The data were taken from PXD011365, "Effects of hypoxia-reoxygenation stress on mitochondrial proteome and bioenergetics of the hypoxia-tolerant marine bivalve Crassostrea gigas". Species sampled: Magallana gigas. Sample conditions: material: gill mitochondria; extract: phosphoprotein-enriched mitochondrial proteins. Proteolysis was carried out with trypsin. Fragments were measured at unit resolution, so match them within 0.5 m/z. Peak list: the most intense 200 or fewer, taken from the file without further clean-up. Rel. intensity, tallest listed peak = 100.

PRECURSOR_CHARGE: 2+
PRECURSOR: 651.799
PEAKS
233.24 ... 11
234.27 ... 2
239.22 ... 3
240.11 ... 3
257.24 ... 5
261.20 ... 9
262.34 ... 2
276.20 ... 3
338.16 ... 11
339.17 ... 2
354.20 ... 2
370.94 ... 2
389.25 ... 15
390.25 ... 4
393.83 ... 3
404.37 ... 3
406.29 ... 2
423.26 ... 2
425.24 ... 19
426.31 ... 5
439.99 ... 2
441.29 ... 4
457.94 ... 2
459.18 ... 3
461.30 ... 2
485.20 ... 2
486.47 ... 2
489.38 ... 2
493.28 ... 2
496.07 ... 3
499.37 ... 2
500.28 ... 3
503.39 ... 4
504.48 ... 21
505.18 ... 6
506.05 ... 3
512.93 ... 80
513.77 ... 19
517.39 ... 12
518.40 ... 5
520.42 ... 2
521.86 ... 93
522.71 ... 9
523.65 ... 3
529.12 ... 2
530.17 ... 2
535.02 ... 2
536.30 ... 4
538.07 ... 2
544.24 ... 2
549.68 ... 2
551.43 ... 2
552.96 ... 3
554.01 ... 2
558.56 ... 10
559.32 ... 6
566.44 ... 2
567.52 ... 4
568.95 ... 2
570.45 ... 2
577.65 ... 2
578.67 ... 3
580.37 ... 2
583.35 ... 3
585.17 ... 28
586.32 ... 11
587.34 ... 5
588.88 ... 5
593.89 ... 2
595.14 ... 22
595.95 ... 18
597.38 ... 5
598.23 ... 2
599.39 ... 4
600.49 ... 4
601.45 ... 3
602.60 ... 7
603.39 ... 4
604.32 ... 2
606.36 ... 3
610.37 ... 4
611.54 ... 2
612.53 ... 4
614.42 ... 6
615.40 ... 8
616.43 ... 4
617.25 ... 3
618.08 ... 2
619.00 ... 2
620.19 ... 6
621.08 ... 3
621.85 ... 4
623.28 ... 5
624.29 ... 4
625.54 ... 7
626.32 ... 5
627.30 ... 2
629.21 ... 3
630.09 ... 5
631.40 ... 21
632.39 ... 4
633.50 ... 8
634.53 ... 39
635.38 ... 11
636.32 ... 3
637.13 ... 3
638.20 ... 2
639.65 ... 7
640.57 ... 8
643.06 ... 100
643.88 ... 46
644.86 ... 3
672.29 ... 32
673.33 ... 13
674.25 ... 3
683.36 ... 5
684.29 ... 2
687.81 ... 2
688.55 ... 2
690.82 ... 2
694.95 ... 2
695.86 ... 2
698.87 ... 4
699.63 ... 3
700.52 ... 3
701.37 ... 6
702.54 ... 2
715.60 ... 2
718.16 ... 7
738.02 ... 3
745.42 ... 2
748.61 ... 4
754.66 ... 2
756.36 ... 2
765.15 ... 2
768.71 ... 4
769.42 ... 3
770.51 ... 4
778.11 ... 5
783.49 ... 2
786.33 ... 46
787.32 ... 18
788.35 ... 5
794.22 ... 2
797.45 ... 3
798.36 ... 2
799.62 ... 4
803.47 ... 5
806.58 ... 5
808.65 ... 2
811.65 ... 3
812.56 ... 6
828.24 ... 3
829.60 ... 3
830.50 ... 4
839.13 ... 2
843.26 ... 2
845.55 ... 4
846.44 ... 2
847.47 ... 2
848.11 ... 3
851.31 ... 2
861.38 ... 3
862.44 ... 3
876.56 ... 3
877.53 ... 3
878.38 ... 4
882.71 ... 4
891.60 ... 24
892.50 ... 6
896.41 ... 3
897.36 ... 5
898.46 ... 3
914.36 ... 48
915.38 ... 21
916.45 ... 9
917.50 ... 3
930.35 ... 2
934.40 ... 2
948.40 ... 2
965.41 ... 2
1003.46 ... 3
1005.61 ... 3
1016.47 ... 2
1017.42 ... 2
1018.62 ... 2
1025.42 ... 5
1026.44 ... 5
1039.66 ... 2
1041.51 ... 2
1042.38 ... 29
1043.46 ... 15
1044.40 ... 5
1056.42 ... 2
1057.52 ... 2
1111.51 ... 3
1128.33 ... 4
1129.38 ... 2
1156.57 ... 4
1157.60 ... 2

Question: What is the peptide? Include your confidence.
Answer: LFQQNSC[+57.0215]SYR [confident]

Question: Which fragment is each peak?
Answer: 643.06 = prec-H2O(2+) | 521.86 = y8(2+) | 512.93 = y8-H2O(2+) | 914.36 = y7 | 786.33 = y6 | 672.29 = y5 | 1042.38 = y8 | 585.17 = y4 | 631.40 = b5 | 915.38 = y7 iso1 | 425.24 = y3 | 787.32 = y6 iso1 | 389.25 = b3 | 1043.46 = y8 iso1 | 673.33 = y5 iso1 | 517.39 = b4 | 338.16 = y2 | 586.32 = y4 iso1 | 233.24 = a2 | 261.20 = b2 | 701.37 = b6-NH3 | 1025.42 = y8-NH3 | 518.40 = b4 iso1 | 426.31 = y3 iso1 | 897.36 = y7-NH3 | 390.25 = b3 iso1 | 878.38 = b7 | 632.39 = b5 iso1 | 1111.51 = b9-NH3 | 896.41 = y7-H2O | 861.38 = b7-NH3 | 500.28 = b4-NH3 | 898.46 = y7-NH3 iso1 | 702.54 = b6-NH3 iso1

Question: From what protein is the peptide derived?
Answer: Endoplasmic reticulum lectin 1 (A0A8W8HV18), residues 92 to 101; it is shared, with other genes numbering 1.

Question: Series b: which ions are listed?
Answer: b2, b3, b4, b5 and b7.

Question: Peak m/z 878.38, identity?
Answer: The peak at m/z 878.38 is assigned to b7, which represents the first 7 residues (LFQQNSC), charge 1+.

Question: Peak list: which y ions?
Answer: y2, y3, y4, y5, y6, y7 and y8.